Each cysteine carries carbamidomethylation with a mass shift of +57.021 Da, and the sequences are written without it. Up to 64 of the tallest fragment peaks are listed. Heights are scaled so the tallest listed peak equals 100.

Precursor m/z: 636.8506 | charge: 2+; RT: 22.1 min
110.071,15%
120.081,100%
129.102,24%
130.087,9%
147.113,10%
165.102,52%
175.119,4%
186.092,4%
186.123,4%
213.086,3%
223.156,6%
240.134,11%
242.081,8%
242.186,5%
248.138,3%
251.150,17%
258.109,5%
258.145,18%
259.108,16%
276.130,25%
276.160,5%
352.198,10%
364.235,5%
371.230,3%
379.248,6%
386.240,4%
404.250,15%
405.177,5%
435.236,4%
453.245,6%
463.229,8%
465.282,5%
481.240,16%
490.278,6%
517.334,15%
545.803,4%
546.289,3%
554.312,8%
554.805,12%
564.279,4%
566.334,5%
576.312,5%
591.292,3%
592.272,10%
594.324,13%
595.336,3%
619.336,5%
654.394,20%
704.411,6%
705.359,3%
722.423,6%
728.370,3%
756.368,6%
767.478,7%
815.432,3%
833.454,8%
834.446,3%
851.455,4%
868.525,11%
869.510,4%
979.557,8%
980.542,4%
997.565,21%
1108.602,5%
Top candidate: FQETLHLKEK
Confidence: 99%
Modified residues: none
Calculated monoisotopic mass: 1271.6874 Da
Precursor mass error: -0.6 ppm
Cleavages seen: 6 of 9
Matched peaks: {"120.081": "immonium F", "129.102": "y1-H2O", "654.394": "y5", "258.145": "y2-H2O", "251.150": "LH internal", "481.240": "ETLH internal", "259.108": "b2-NH3", "404.250": "y3", "110.071": "immonium H", "517.334": "y4", "554.805": "y9-NH3^2", "868.525": "y7", "147.113": "y1", "352.198": "TLH internal", "130.087": "y1-NH3", "979.557": "y8-H2O", "554.312": "y9-H2O^2", "767.478": "y6", "223.156": "LH-CO internal", "379.248": "HLK internal", "756.368": "b6", "1108.602": "y9-NH3", "465.282": "TLHL internal", "405.177": "b3", "258.109": "QE internal", "364.235": "LHL internal", "242.186": "LK internal", "386.240": "y3-H2O", "980.542": "y8-NH3", "728.370": "a6", "371.230": "LKE internal", "248.138": "a2"}

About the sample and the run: Recorded for this sample: run type: standard. The method of fragmentation was HCD. Origin: chemical peptide synthesis.